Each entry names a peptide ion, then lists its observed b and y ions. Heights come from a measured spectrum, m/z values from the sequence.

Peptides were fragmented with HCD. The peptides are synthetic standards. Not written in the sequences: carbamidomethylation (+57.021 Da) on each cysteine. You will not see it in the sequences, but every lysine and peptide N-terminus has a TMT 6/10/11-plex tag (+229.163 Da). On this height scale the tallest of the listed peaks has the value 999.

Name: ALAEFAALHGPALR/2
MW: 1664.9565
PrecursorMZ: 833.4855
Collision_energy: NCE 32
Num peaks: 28
175.12 519 y1
288.20 70 y2
301.21 999 b1
414.29 729 b2
456.29 150 y4
485.33 490 b3
513.31 490 y5
577.33 80 b9^2
605.84 160 b10^2
614.37 659 b4
650.37 390 y6
654.37 30 b11^2
683.39 60 y13^2
689.89 220 b12^2
746.43 240 b13^2
761.44 340 b5
763.46 190 y7
832.48 370 b6
903.51 450 b7
905.53 290 y9
1016.60 410 b8
1052.60 380 y10
1153.66 160 b9
1181.64 240 y11
1210.68 70 b10
1252.68 360 y12
1365.76 200 y13
1491.85 50 b13

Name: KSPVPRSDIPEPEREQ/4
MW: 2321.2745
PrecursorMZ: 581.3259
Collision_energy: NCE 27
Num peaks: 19
147.08 30 y1
294.22 60 b1^2
329.66 50 y5^2
337.73 60 b2^2
375.25 20 b6^3
435.79 40 b4^2
442.60 999 b8^3
442.71 130 y7^2
480.30 400 b9^3
512.65 40 b10^3
555.66 639 b11^3
631.03 60 b13^3
658.32 320 y5
663.40 50 b8^2
719.94 100 b9^2
824.92 30 y14^2
832.99 60 b11^2
884.41 190 y7
997.49 170 y8

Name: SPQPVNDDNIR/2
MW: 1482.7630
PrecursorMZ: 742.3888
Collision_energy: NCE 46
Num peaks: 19
175.12 829 y1
288.20 210 y2
317.20 739 b1
402.25 999 y3
414.26 40 b2
517.27 599 y4
542.31 809 b3
632.30 90 y5
639.37 30 b4
738.43 60 b5
746.34 110 y6
845.41 60 y7
852.48 20 b6
942.46 310 y8
967.50 20 b7
1070.52 10 y9
1082.53 30 b8
1167.58 130 y10
1196.57 10 b9

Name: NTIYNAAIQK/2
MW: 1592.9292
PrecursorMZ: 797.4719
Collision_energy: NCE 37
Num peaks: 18
344.21 699 b1
376.28 999 y1
445.26 939 b2
504.33 559 y2
558.34 609 b3
617.42 430 y3
688.46 440 y4
721.41 500 b4
759.49 270 y5
835.45 529 b5
873.54 260 y6
906.49 539 b6
977.53 519 b7
1036.60 310 y7
1090.61 280 b8
1149.68 100 y8
1218.67 80 b9
1250.73 110 y9

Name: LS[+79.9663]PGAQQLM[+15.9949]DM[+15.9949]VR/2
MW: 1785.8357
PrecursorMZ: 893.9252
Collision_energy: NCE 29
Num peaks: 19
175.12 490 y1
274.19 140 y2
343.25 859 b1
421.22 619 y3
510.25 999 b2
536.25 80 y4
607.31 40 b3
639.30 40 y11^2
664.33 120 b4
683.29 40 y5
735.36 260 b5
796.37 50 y6
863.42 150 b6
991.48 90 b7
1104.57 110 b8
1123.52 30 y9
1251.60 40 b9
1277.60 509 y11
1366.63 80 b10